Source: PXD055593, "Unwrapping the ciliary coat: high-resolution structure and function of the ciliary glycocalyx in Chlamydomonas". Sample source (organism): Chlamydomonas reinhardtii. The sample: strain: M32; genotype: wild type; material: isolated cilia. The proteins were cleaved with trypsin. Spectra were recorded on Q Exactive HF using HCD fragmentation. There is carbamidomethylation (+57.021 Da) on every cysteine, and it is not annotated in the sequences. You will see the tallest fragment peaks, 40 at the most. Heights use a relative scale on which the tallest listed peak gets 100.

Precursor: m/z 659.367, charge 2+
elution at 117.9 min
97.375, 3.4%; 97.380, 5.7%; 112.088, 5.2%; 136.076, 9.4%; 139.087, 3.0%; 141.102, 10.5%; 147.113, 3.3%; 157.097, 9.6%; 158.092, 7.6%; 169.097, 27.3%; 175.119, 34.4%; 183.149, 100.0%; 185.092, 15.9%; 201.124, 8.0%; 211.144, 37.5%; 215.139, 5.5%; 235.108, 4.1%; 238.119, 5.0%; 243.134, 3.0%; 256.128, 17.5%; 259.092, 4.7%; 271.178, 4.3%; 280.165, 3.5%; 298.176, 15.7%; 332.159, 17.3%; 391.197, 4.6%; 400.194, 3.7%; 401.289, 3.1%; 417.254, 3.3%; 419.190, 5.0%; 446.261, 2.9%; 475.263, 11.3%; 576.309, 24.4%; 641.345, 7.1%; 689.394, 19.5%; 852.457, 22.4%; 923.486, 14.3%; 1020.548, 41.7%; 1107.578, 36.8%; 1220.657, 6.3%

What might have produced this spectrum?
PISPAYLTSAAAR
Estimated confidence: 99%

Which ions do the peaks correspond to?
a2: 183.149
y10: 1020.548
b2: 211.144
y11: 1107.578
y1: 175.119
internal PA: 169.097
y6: 576.309
y8: 852.457
y7: 689.394
internal SPA: 256.128
internal PAY: 332.159
internal SP: 185.092
b3: 298.176
y9: 923.486
y5: 475.263
internal PA-CO: 141.102
internal SP-CO: 157.097
immonium Y: 136.076
internal IS: 201.124
y1-NH3: 158.092
y12: 1220.657
internal LT: 215.139
immonium R-NH3: 112.088
internal SPA-H2O: 238.119
internal SPAY: 419.190
internal AY: 235.108
b3-H2O: 280.165

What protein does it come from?
Uncharacterized protein (CHLRE_09g392867v5, A0A2K3DCH9), residues 1360 to 1372; it is shared, with other genes numbering 1.

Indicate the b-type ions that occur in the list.
b2 and b3.